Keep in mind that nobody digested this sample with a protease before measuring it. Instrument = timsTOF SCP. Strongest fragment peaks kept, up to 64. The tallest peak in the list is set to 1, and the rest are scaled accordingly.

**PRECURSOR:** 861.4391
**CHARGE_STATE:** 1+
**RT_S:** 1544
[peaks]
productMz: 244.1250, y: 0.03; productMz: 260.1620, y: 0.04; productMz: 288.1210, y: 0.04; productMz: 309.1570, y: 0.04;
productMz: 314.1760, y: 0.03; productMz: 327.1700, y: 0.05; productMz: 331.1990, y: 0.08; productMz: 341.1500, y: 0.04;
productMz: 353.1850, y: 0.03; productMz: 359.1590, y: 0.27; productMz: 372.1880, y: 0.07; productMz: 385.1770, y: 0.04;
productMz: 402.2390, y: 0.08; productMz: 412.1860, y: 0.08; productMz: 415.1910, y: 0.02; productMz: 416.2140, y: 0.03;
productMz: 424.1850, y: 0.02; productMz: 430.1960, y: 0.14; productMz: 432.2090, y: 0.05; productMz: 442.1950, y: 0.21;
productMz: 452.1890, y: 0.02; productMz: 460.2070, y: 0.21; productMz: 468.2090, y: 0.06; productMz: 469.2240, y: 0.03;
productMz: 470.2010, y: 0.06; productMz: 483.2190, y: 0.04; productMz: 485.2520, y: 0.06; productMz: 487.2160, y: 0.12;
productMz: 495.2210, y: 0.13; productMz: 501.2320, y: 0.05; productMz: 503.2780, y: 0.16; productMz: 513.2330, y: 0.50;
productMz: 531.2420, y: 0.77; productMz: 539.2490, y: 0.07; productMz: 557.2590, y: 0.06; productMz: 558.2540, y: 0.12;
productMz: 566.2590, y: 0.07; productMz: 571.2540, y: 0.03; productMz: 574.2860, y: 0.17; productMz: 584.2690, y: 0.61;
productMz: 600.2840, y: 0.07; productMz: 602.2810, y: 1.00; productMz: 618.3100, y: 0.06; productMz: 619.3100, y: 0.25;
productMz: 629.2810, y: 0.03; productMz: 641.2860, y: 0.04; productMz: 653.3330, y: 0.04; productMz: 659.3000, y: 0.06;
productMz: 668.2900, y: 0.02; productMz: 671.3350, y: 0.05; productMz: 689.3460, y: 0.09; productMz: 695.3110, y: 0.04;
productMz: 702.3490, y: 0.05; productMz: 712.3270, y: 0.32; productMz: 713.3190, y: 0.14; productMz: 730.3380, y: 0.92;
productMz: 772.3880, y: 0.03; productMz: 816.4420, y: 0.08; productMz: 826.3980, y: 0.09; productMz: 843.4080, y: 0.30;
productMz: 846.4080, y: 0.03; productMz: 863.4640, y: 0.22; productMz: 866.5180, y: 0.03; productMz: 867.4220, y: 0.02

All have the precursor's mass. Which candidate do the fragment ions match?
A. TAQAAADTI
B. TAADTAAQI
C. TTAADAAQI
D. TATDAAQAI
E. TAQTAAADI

Final answer: B, TAADTAAQI. Series b and y, matched ions: 4 for A, 12 for B, 7 for C, 7 for D and 2 for E.

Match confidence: confident
Ions assigned:
  244.13 b3
  260.16 y2
  288.12 int ADT
  331.20 y3
  341.15 b4-H2O
  359.16 b4
  372.19 int TAAQ
  402.24 y4
  432.21 a5
  442.20 b5-H2O
  460.21 b5
  503.28 y5
  513.23 b6-H2O
  531.24 b6
  574.29 a7
  584.27 b7-H2O
  602.28 b7
  618.31 y6
  671.34 y7-H2O
  689.35 y7
  702.35 a8
  712.33 b8-H2O
  713.32 b8-NH3
  730.34 b8
  843.41 p-H2O